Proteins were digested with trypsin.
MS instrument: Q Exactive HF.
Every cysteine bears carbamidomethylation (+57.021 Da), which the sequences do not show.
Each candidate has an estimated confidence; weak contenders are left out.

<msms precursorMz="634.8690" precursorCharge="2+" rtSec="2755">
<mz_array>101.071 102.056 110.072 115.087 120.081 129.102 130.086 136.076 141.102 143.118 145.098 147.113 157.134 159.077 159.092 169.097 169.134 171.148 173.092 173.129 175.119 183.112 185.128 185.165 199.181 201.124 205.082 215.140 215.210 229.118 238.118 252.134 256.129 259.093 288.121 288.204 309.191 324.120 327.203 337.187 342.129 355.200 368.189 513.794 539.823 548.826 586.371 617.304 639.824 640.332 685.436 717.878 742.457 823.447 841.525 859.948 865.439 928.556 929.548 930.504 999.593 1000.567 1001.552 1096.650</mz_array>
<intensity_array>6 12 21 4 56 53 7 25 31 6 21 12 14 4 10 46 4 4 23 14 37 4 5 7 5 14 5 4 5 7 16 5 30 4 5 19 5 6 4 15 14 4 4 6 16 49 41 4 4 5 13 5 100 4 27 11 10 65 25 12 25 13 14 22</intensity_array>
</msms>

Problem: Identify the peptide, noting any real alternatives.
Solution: ATPASVGVGQLLR - confident

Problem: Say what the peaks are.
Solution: 175.119 = y1, 288.204 = y2, 586.371 = y5, 685.436 = y6, 742.457 = y7, 841.525 = y8, 928.556 = y9, 999.593 = y10, 1096.650 = y11, 548.826 = y11++, 173.092 = b2, 539.823 = y11-H2O++, 252.134 = b3-H2O, 145.098 = a2, 141.102 = internal-PA-CO, 159.077 = internal-AS, 169.097 = internal-PA, 238.118 = internal-PAS-H2O, 256.129 = internal-PAS, 355.200 = internal-PASV, 101.071 = imm. Q

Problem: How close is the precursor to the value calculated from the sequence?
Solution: The error is -1.1 ppm, given a calculated m/z of 634.8697.

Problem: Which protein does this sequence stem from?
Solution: HTH-type transcriptional regulator (FRAAL1491, Q0RQM7), residues 13 to 25.